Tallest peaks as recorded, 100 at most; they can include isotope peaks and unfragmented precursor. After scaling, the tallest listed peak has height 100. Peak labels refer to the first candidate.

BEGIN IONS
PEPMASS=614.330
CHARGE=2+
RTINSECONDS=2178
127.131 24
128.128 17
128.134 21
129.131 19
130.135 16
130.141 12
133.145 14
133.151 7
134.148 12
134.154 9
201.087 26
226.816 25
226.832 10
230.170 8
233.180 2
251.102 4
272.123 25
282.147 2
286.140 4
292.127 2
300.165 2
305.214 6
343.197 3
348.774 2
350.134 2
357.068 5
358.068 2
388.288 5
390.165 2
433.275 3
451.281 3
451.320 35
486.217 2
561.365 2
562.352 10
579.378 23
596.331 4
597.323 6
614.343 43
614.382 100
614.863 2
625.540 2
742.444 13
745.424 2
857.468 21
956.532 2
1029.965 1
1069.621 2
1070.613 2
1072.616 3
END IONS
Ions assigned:
451.320,y_1
579.378,y_2
742.444,y_3
857.468,y_4
956.532,y_5
201.087,b_2
272.123,b_3
486.217,b_5
561.365,y_2-H2O
562.352,y_2-NH3
286.140,AVD internal
292.127,YQ internal
305.214,intact tag
127.131,tag reporter
128.128,tag reporter
128.134,tag reporter
129.131,tag reporter
130.135,tag reporter
130.141,tag reporter
133.145,tag reporter
133.151,tag reporter
134.148,tag reporter
134.154,tag reporter
Top hit: AEAVDYQK[TMTpro] (99%)
Mods: a TMTpro tag on K8; Intensity explained: 57%; Cleavages seen: 6 of 7; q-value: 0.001; Residues the ladder does not order: A1-E2

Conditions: Digestion: trypsin. Instrument: Orbitrap Fusion Lumos.